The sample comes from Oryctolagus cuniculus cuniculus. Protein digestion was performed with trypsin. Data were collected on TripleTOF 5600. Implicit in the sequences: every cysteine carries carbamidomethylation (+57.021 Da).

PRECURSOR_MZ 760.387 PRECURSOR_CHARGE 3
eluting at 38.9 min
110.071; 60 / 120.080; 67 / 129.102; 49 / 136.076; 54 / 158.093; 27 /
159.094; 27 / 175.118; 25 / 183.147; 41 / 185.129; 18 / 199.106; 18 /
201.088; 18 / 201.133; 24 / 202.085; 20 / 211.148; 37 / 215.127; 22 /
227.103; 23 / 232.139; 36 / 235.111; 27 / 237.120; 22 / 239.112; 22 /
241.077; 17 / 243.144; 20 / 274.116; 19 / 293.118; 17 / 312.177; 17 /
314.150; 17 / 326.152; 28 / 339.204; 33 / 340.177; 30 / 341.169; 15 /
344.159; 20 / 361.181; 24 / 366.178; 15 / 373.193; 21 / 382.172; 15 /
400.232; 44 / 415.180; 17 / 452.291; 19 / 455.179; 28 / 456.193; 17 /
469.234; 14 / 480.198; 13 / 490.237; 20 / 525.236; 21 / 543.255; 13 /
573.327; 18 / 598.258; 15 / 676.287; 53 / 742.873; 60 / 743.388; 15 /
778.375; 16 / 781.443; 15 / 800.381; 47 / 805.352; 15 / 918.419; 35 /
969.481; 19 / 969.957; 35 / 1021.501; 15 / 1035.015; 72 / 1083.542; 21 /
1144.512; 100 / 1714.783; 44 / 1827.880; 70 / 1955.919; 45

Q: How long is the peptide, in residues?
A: Length: 20 residues.

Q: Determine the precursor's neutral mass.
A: The neutral mass is 2278.139 Da, from (m/z − 1.00728) × 3.

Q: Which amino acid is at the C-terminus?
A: Arginine (R)

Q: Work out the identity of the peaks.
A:
y1-NH3+: 158.093
y1+: 175.118
a2+: 183.147
internal-AI: 185.129
internal-PE-CO: 199.106
b2+: 211.148
internal-PE: 227.103
y2+: 232.139
internal-PLQ: 339.204
y3-NH3+: 344.159
y3+: 361.181
internal-LDDA: 415.180
b4+: 452.291
y6+: 676.287
y13++: 742.873
y14++: 800.381
y8+: 918.419
y17-H2O++: 969.481
y17-NH3++: 969.957
y18++: 1035.015
y19++: 1083.542
y10+: 1144.512
y15+: 1714.783
y16+: 1827.880
y17+: 1955.919

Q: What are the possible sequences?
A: LPLQLDDAIRPEIEGEEEGR
Certainty: confident, 99%
Also possible: none found